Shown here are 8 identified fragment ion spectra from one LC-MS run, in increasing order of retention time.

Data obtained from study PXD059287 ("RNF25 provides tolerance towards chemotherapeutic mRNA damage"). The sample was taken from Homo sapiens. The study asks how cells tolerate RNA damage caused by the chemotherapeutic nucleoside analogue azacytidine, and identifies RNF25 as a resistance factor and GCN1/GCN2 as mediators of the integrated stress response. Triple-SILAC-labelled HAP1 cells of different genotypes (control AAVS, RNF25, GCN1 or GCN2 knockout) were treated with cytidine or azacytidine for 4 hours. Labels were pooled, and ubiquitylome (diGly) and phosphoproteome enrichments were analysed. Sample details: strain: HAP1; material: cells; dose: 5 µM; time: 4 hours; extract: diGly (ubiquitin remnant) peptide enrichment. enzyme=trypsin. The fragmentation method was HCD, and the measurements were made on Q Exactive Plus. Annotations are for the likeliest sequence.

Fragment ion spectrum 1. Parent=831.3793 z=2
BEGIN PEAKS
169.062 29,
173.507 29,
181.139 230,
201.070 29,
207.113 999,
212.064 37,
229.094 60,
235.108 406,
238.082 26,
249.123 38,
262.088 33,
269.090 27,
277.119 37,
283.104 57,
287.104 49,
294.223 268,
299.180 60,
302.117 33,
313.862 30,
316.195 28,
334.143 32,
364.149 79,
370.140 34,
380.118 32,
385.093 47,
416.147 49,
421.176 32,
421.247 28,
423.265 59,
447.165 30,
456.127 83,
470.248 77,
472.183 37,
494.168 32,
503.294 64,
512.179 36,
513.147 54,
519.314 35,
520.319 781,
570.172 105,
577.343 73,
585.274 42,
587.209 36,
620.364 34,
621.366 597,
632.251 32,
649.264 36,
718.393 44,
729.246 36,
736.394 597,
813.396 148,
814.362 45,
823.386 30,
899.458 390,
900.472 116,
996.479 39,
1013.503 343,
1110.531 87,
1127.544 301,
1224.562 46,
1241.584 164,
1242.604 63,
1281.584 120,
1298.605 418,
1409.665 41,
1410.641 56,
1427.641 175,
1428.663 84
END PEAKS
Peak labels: 181.139: y1 +R[Label:13C(6)]; 294.223: y2 +L; 423.265: y3 +E; 520.319: y4 +P; 621.366: y5 +T; 736.394: y6 +D; 899.458: y7 +Y; 1013.503: y8 +N; 1127.544: y9 +N; 1241.584: y10 +N; 1298.605: y11 +G; 1427.641: y12 +E; 235.108: b2 +SF; 364.149: b3 +E; 421.176: b4 +G; 649.264: b6 +NN; 503.294: y4-17; 996.479: y8-17; 1224.562: y10-17; 1281.584: y11-17; 207.113: a2; 229.094: int(NN); 249.123: int(FE-28); 277.119: int(FE); 334.143: int(FEG)
Proposed peptide: SFEGNNNYDTPELR[Label:13C(6)]
ID confidence: confident
Competing matches: nothing close
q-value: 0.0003
Organism: Homo sapiens
Observed mass: 1660.744 Da
Order not fixed by the main ion series: S1-F2

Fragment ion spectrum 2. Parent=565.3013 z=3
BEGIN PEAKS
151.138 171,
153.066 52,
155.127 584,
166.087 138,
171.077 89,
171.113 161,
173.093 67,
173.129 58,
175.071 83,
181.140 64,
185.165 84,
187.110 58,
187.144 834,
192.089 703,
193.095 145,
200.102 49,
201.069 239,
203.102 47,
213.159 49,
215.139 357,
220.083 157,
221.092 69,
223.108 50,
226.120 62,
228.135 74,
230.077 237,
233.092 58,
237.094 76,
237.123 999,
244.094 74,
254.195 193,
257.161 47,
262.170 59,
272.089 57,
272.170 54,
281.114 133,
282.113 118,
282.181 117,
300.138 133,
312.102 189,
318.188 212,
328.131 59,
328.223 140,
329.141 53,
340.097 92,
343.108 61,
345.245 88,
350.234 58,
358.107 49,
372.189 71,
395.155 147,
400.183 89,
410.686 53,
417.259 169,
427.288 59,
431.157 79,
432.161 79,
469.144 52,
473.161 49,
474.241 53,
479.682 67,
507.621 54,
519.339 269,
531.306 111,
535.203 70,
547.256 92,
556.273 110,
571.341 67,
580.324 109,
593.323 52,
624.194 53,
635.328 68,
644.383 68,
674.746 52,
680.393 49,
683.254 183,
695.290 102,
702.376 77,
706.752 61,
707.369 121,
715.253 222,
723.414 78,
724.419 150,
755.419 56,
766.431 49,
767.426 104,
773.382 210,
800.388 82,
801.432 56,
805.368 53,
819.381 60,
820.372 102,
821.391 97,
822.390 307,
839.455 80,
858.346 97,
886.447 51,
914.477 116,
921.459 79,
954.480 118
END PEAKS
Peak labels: 151.138: y1 +K[Label:2H(4)]; 350.234: y3 +AQ; 593.323: y5 +NE; 707.369: y6 +N; 822.390: y7 +D; 921.459: y8 +V; 215.139: b2 +TL; 328.223: b3 +L; 427.288: b4 +V; 262.170: y2-17; 805.368: y7-17; 187.144: a2
Proposed peptide: TLLVSTSAVDNNEAQK[Label:2H(4)]
ID confidence: probable
Competing matches: nothing close
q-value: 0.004
Organism: Homo sapiens
Observed mass: 1692.882 Da
Order not fixed by the main ion series: T1-L2, S5-A8, N12-E13, A14-Q15

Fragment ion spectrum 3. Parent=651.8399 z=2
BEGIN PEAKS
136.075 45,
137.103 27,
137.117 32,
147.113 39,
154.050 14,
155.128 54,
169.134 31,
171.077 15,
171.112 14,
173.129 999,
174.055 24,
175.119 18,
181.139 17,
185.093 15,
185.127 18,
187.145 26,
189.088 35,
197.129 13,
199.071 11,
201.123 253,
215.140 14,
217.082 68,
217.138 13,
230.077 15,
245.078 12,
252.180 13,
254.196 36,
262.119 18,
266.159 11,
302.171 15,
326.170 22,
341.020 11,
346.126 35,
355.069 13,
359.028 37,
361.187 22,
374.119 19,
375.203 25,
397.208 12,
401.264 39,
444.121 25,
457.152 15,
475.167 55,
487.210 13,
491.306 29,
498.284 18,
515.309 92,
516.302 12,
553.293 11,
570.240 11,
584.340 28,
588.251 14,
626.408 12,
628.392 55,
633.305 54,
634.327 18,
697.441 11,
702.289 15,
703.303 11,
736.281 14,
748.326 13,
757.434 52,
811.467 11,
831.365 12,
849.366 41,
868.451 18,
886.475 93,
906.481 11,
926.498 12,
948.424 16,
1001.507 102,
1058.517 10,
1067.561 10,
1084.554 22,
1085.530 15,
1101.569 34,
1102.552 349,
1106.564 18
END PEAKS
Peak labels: 155.128: y1 +K[Label:13C(6)15N(2)]; 254.196: y2 +V; 401.264: y3 +F; 515.309: y4 +N; 628.392: y5 +I; 757.434: y6 +E; 886.475: y7 +E; 1001.507: y8 +D; 1102.552: y9 +T; 201.123: b2 +TV; 302.171: b3 +T; 137.117: y1-18; 498.284: y4-17; 1085.530: y9-17; 173.129: a2; 189.088: int(TD-28); 199.071: int(TD-18); 217.082: int(TD); 245.078: int(DE); 262.119: int(NF); 346.126: int(TDE); 361.187: int(NFV); 374.119: int(DEE); 375.203: int(INF); 475.167: int(TDEE)
Proposed peptide: TVTDEEINFVK[Label:13C(6)15N(2)]
ID confidence: confident
Competing matches: nothing close
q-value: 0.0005
Organism: Homo sapiens
Observed mass: 1301.665 Da
Order not fixed by the main ion series: T1-V2

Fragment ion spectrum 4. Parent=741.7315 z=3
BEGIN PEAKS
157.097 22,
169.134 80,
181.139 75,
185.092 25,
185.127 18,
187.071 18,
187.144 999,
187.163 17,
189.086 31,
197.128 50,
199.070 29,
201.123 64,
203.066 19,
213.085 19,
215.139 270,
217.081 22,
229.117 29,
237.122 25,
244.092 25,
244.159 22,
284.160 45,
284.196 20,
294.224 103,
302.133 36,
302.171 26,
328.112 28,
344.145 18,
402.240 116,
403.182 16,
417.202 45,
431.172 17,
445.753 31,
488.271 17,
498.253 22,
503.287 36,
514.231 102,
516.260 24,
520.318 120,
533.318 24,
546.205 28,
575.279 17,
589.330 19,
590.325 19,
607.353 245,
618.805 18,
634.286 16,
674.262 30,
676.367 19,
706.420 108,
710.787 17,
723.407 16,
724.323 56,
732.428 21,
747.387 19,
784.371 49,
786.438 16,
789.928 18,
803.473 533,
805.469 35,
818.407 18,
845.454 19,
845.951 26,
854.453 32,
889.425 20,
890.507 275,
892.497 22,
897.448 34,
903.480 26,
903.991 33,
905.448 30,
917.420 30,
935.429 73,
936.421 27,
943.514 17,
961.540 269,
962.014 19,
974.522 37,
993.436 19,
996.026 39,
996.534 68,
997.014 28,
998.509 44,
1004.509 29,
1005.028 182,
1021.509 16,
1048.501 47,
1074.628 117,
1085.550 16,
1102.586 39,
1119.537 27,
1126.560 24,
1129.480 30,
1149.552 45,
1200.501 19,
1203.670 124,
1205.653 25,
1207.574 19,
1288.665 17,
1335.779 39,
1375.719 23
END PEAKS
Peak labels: 181.139: y1 +R[Label:13C(6)]; 294.224: y2 +L; 520.318: y4 +PE; 607.353: y5 +S; 706.420: y6 +V; 803.473: y7 +P; 402.240: y7^2+; 890.507: y8 +S; 445.753: y8^2+; 961.540: y9 +A; 1074.628: y10 +L; 1203.670: y11 +E; 1335.779: y12 +K[Label:2H(4)]; 732.428: y13^2+ +Q; 854.453: y15^2+ +ED; 903.991: y16^2+ +V; 1005.028: y18^2+ +SD; 215.139: b2 +TL; 302.171: b3 +S; 417.202: b4 +D; 516.260: b5 +V; 1149.552: b10; 575.279: b10^2+; 503.287: y4-17; 590.325: y5-17; 786.438: y7-17; 845.454: y15-18^2+; 845.951: y15-17^2+; 996.026: y18-18^2+; 197.128: b2-18; 284.160: b3-18; 498.253: b5-18; 187.144: a2; 488.271: a5; 157.097: int(SP-28); 185.092: int(SP); 185.127: int(LA); 201.123: int(LS); 203.066: int(SD); 229.117: int(VE); 244.092: int(DQ); 302.133: int(SDV); 344.145: int(DVE); 996.534: y18-18^2+ iso1
Proposed peptide: TLSDVEDQK[Label:2H(4)]ELASPVSPELR[Label:13C(6)]
ID confidence: confident
Competing matches: nothing close
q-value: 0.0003
Organism: Homo sapiens
Observed mass: 2222.173 Da
Order not fixed by the main ion series: T1-L2, E6-D7, P17-E18

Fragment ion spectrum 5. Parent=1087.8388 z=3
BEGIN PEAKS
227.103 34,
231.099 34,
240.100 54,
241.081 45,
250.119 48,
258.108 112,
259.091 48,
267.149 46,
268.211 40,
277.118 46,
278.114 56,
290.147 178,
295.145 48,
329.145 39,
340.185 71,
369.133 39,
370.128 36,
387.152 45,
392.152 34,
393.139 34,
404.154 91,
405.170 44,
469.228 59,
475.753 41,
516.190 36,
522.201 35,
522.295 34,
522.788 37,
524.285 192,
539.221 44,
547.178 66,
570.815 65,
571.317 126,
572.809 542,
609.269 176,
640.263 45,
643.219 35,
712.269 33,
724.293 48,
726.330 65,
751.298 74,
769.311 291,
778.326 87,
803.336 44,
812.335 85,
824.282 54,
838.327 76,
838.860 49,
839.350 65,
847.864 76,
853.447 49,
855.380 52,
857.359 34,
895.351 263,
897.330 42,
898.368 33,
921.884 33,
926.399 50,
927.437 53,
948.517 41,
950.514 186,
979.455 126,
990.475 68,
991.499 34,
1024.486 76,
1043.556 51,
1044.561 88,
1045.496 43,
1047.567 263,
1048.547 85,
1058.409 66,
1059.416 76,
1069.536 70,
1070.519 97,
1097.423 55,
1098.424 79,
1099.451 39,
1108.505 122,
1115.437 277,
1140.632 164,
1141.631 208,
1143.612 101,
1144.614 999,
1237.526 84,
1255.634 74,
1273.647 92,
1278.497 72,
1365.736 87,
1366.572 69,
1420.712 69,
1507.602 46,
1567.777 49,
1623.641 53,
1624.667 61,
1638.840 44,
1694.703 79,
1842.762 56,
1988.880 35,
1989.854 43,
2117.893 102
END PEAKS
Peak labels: 268.211: y2 +LK[Label:13C(6)15N(2)]; 853.447: y8; 950.514: y9 +P; 475.753: y9^2+; 1047.567: y10 +P; 524.285: y10^2+; 1144.614: y11 +P; 572.809: y11^2+; 1273.647: y12 +E; 1420.712: y13 +F; 1567.777: y14 +F; 1638.840: y15 +A; 539.221: b5; 640.263: b6 +T; 769.311: b7 +E; 979.455: b9 +PI; 1108.505: b10 +E; 1237.526: b11 +E; 1366.572: b12 +E; 812.335: b14^2+ +QE; 1694.703: b15 +A; 847.864: b15^2+; 1988.880: b17 +FF; 2117.893: b18 +E; 1255.634: y12-18; 522.201: b5-17; 751.298: b7-18; 803.336: b14-18^2+; 838.860: b15-18^2+; 839.350: b15-17^2+; 1099.451: b19-17^2+; 227.103: int(EP); 231.099: int(TE); 240.100: int(EQ-18); 241.081: int(EE-18); 258.108: int(EQ); 259.091: int(EE); 267.149: int(FF-28); 277.118: int(FE); 295.145: int(FF); 329.145: int(QEA); 340.185: int(EPI); 387.152: int(EEQ); 469.228: int(EPIE); 516.190: int(EEEQ); 726.330: int(PIEEEQ)
Proposed peptide: TAHNDTEPIEEEQEAFFEPPPGQGEDVLK[Label:13C(6)15N(2)]
ID confidence: confident
Competing matches: nothing close
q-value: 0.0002
Organism: Homo sapiens
Observed mass: 3260.495 Da
Order not fixed by the main ion series: T1-D5, P8-I9, Q13-E14, G22-V27, L28-K29

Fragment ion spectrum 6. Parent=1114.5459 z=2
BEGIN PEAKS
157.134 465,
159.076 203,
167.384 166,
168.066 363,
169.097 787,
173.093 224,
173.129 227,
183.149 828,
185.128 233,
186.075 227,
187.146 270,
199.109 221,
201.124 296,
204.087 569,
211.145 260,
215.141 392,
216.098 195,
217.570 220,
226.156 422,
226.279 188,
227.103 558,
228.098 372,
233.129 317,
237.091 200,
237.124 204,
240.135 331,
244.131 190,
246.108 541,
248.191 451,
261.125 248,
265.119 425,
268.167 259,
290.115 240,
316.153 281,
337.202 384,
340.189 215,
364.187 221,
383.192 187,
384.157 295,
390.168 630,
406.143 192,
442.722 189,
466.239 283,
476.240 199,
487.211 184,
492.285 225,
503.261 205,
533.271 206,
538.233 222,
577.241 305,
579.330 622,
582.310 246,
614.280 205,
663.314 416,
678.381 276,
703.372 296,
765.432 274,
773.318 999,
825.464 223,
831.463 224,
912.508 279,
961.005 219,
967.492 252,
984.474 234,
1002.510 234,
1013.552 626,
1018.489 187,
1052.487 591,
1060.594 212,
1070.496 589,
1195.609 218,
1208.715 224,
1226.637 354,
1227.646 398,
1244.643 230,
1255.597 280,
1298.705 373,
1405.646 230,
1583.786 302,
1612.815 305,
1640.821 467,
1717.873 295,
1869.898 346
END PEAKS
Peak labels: 337.202: y3 +GEK[+4.0251]; 466.239: y4 +E; 579.330: y5 +L; 765.432: y7 +SV; 912.508: y8 +F; 1013.552: y9 +T; 1298.705: y12 +ALT; 1583.786: y14 +GC[+125.0477]; 1640.821: y15 +G; 1869.898: y17 +DN; 159.076: b2 +SA; 246.108: b3 +S; 228.098: b3-18
Proposed peptide: SASLDNGGC[+125.0477]ALTTFSVLEGEK[+4.0251]
ID confidence: probable
Competing matches: nothing close
Organism: Homo sapiens
Observed mass: 2227.077 Da

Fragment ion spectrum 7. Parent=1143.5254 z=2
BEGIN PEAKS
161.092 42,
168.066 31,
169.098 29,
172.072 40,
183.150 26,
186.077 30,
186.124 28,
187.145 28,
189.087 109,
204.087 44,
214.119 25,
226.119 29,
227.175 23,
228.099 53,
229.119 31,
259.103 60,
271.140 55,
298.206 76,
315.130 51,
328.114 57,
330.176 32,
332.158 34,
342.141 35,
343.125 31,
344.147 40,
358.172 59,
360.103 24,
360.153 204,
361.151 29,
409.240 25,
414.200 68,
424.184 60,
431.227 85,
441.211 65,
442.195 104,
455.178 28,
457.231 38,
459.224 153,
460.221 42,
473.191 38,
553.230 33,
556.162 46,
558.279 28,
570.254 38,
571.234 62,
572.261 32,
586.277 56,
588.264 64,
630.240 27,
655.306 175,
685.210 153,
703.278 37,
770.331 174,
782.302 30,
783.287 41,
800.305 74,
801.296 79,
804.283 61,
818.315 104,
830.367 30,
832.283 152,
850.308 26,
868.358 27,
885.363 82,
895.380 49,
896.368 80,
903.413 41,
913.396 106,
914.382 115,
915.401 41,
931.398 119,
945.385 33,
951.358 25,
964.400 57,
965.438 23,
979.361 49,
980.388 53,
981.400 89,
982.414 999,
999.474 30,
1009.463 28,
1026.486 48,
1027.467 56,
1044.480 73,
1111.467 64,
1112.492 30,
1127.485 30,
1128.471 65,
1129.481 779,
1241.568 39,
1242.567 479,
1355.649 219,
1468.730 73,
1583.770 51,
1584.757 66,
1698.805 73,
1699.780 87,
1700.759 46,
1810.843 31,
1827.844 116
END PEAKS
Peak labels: 298.206: y2 +FK[+4.0251]; 655.306: y4 +C[+125.0477]E; 770.331: y5 +D; 885.363: y6 +D; 982.414: y7 +P; 1129.481: y8 +F; 1242.567: y9 +I; 1355.649: y10 +I; 1468.730: y11 +L; 1583.770: y12 +D; 1698.805: y13 +D; 1827.844: y14 +E; 189.087: b2 +TS; 360.153: b4 +GN; 459.224: b5 +V; 588.264: b6 +E; 703.278: b7 +D; 818.315: b8 +D; 931.398: b9 +L; 1044.480: b10 +I; 409.240: y3-18; 964.400: y7-18; 1111.467: y8-18; 228.099: b3-18; 342.141: b4-18; 343.125: b4-17; 441.211: b5-18; 442.195: b5-17; 570.254: b6-18; 571.234: b6-17; 800.305: b8-18; 801.296: b8-17; 913.396: b9-18; 914.382: b9-17; 1026.486: b10-18; 1027.467: b10-17; 161.092: a2; 332.158: a4; 431.227: a5; 903.413: a9; 172.072: int(GN); 186.124: int(NV-28); 214.119: int(NV); 227.175: int(LI); 229.119: int(VE); 259.103: int(SGN); 271.140: int(GNV); 328.114: int(PDD); 344.147: int(VED); 358.172: int(SGNV); 360.103: int(EDD); 457.231: int(DDLI); 473.191: int(EDDL); 685.210: int(PDDC[+125.0477]E); 832.283: int(PDDC[+125.0477]EF)
Proposed peptide: TSGNVEDDLIIFPDDC[+125.0477]EFK[+4.0251]
ID confidence: probable
Competing matches: nothing close
Organism: Homo sapiens
Observed mass: 2285.036 Da

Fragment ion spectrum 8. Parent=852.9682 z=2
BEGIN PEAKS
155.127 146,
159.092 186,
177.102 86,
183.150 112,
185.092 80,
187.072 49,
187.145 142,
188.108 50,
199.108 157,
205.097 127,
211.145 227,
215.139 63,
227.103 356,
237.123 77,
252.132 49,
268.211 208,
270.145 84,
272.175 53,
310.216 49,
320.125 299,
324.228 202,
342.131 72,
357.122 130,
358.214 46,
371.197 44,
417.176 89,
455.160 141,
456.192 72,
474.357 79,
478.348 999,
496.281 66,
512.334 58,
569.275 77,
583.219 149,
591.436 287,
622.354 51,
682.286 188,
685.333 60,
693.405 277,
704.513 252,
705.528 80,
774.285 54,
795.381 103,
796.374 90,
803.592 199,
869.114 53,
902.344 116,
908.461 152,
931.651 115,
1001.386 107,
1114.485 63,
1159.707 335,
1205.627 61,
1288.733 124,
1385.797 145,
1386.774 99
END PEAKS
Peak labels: 155.127: y1 +K[+8.0142]; 268.211: y2 +L; 478.348: y4 +PL; 591.436: y5 +L; 704.513: y6 +I; 803.592: y7 +V; 931.651: y8 +Q; 1159.707: y9 +C[+125.0477]; 1288.733: y10 +E; 1385.797: y11 +P; 693.405: y11^2+; 205.097: b2 +FG; 320.125: b3 +D; 417.176: b4 +P; 774.285: b6 +EC[+125.0477]; 902.344: b7 +Q; 1001.386: b8 +V; 1114.485: b9 +I; 177.102: a2; 183.150: int(LP-28); 199.108: int(PE-28); 211.145: int(LP); 227.103: int(PE); 324.228: int(ILP); 342.131: int(DPE); 357.122: int(C[+125.0477]Q); 455.160: int(PEC[+125.0477]); 456.192: int(C[+125.0477]QV); 569.275: int(C[+125.0477]QVI); 583.219: int(PEC[+125.0477]Q); 682.286: int(PEC[+125.0477]QV)
Proposed peptide: FGDPEC[+125.0477]QVILPLLK[+8.0142]
ID confidence: probable
Competing matches: nothing close
Organism: Homo sapiens
Observed mass: 1703.922 Da